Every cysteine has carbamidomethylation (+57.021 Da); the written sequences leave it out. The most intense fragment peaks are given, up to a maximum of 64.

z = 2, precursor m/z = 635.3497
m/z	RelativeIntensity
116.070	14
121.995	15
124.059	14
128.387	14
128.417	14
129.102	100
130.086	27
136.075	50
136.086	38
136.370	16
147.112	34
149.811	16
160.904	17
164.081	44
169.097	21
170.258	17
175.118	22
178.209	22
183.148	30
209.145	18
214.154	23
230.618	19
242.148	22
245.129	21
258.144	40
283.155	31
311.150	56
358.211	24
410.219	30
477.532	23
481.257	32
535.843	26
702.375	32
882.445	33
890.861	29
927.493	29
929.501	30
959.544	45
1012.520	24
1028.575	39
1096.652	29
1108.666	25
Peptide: (+26)-HFVAVSTNIQK [leaning]
Precursor neutral mass: 1268.685 Da
Ions assigned: 129.102 y(1)-H2O, 130.086 y(1)-NH3, 136.086 a(1), 147.112 y(1), 164.081 b(1), 258.144 y(2)-NH3, 283.155 a(2), 311.150 b(2), 410.219 b(3), 481.257 b(4), 882.445 b(8), 959.544 y(9)

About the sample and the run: Source organism: Flavobacterium johnsoniae UW101. Sample details: strain: UW101; extract: SDS-PAGE gel bands, trypsin digest. The digesting enzyme was trypsin. Instrument of acquisition: Orbitrap Fusion Lumos.